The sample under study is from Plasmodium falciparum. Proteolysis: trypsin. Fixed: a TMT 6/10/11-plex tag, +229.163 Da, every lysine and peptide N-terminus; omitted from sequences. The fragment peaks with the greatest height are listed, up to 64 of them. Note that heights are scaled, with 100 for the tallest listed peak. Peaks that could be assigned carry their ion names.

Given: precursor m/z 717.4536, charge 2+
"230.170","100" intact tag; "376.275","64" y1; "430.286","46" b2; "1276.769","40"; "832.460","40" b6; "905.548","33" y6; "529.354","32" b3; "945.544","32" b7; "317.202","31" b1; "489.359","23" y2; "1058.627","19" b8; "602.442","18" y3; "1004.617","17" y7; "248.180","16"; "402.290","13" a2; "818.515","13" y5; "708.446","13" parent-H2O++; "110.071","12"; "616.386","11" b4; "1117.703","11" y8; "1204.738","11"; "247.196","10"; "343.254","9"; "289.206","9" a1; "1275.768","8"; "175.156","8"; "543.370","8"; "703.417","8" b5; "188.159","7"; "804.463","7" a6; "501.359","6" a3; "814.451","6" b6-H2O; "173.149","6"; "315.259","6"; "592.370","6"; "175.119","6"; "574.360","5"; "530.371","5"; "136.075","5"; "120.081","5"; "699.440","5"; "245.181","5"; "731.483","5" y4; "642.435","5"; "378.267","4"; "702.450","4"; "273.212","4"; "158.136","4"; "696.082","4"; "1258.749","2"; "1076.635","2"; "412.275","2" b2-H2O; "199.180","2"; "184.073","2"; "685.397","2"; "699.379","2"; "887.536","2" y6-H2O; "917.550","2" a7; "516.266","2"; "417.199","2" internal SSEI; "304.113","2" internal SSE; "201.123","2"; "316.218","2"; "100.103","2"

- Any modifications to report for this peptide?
  None to report.

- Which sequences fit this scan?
  1. SLVSSEIIK, probability 99%

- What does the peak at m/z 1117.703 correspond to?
  The peak at m/z 1117.703 is y8: the last 8 residues (LVSSEIIK), charge 1+.